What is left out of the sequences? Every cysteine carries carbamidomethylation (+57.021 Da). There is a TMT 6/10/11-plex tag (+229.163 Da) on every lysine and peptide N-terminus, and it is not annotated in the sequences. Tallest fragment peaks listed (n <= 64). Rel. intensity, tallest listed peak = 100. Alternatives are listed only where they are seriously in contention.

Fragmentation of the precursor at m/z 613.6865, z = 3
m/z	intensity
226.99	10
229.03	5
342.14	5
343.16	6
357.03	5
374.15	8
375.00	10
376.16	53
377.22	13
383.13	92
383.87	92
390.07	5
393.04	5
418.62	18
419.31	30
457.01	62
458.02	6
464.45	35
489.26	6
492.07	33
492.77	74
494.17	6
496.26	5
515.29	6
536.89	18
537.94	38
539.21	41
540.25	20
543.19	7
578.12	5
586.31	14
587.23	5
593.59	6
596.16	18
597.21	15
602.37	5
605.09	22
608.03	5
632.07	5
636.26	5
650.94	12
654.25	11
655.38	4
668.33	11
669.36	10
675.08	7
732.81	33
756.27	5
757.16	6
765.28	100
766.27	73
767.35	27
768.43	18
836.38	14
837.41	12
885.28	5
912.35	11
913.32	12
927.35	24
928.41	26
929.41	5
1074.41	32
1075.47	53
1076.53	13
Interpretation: IPLTICFPEYK
Confidence: 99%
Also possible: n/a
Modifications: only the fixed ones | Formula: C82[13C]8H141N15[15N]2O21S | Share of listed intensity explained: 46% | Source protein: Guanine nucleotide-binding protein G(z) subunit alpha (GNAZ, P19086) | Organism: Homo sapiens | Precursor neutral mass: 1838.038 Da | Residues the ladder does not order: P2-T4
Labelled peaks:
226.99	10	unknown
229.03	5	unknown
342.14	5	unknown
343.16	6	b1
357.03	5	unknown
374.15	8	unknown
375.00	10	unknown
376.16	53	y1
377.22	13	y1 13C
383.13	92	y4^2
383.87	92	unknown
390.07	5	unknown
393.04	5	unknown
418.62	18	unknown
419.31	30	unknown
457.01	62	y5^2
458.02	6	unknown
464.45	35	b6^2
489.26	6	unknown
492.07	33	unknown
492.77	74	unknown
494.17	6	unknown
496.26	5	unknown
515.29	6	unknown
536.89	18	y6^2
537.94	38	b7^2
539.21	41	y2
540.25	20	unknown
543.19	7	unknown
578.12	5	unknown
586.31	14	b8^2
587.23	5	unknown
593.59	6	unknown
596.16	18	unknown
597.21	15	unknown
602.37	5	unknown
605.09	22	unknown
608.03	5	unknown
632.07	5	unknown
636.26	5	b4-18
650.94	12	b9^2
654.25	11	b4
655.38	4	b4 13C
668.33	11	y3
669.36	10	unknown
675.08	7	unknown
732.81	33	b10^2
756.27	5	unknown
757.16	6	unknown
765.28	100	y4
766.27	73	unknown
767.35	27	unknown
768.43	18	unknown
836.38	14	unknown
837.41	12	unknown
885.28	5	unknown
912.35	11	y5
913.32	12	unknown
927.35	24	b6
928.41	26	unknown
929.41	5	unknown
1074.41	32	b7
1075.47	53	unknown
1076.53	13	unknown

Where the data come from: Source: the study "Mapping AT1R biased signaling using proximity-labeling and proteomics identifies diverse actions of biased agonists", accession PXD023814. The sample is from Homo sapiens. Recorded for this sample: material: cells (streptavidin-enriched proximity-labeled proteins); genotype: doxycycline-inducible AT1R-APEX overexpression; extract: biotin-streptavidin enrichment; method: TMT multiplexed labeling, Orbitrap. Protein digestion was performed with trypsin. Precursors were fragmented using CID. Fragments were measured at unit resolution, so match them within 0.5 m/z.